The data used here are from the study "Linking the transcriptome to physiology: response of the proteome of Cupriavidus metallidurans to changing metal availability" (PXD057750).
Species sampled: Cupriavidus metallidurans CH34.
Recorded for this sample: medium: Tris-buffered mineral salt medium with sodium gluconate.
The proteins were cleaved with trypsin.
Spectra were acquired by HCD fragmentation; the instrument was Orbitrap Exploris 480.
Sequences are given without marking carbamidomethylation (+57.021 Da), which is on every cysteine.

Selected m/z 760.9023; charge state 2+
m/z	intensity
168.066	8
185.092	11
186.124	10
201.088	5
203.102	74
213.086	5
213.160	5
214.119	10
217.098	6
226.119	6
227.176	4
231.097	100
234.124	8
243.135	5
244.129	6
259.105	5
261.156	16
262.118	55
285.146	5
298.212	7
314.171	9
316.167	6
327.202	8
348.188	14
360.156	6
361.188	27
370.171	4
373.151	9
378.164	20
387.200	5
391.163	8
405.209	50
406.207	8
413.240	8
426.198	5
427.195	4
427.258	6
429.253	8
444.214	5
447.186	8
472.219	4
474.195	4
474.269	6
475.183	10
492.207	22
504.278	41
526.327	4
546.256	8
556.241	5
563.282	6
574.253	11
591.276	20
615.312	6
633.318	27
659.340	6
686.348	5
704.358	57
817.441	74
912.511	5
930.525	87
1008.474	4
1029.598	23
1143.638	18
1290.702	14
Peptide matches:
1. TEFNVILAEVGSNK	99%
Elemental formula: C67H109N17O23
Cleavages seen: 11 of 13
Protein's organism: Cupriavidus metallidurans
Precursor neutral mass: 1519.790 Da
Residues whose order the peaks leave open: T1-E2, N13-K14
Fragment assignments:
  186.124 internal-NV-CO
  201.088 internal-AE
  203.102 a2
  213.086 b2-H2O
  213.160 internal-VI
  214.119 internal-NV
  227.176 internal-IL
  231.097 b2
  234.124 internal-FN-CO
  244.129 y2-NH3
  259.105 internal-GSN
  261.156 y2
  262.118 internal-FN
  298.212 internal-ILA
  314.171 internal-LAE
  327.202 internal-NVI
  348.188 y3
  360.156 b3-H2O
  361.188 internal-FNV
  373.151 internal-EFN-H2O
  378.164 b3
  387.200 y4-H2O
  391.163 internal-EFN
  405.209 y4
  413.240 internal-LAEV
  474.195 b4-H2O
  474.269 internal-FNVI
  475.183 b4-NH3
  492.207 b4
  504.278 y5
  563.282 a5
  574.253 b5-NH3
  591.276 b5
  615.312 y6-H2O
  633.318 y6
  686.348 b6-H2O
  704.358 b6
  817.441 b7
  912.511 y9-H2O
  930.525 y9
  1029.598 y10
  1143.638 y11
  1290.702 y12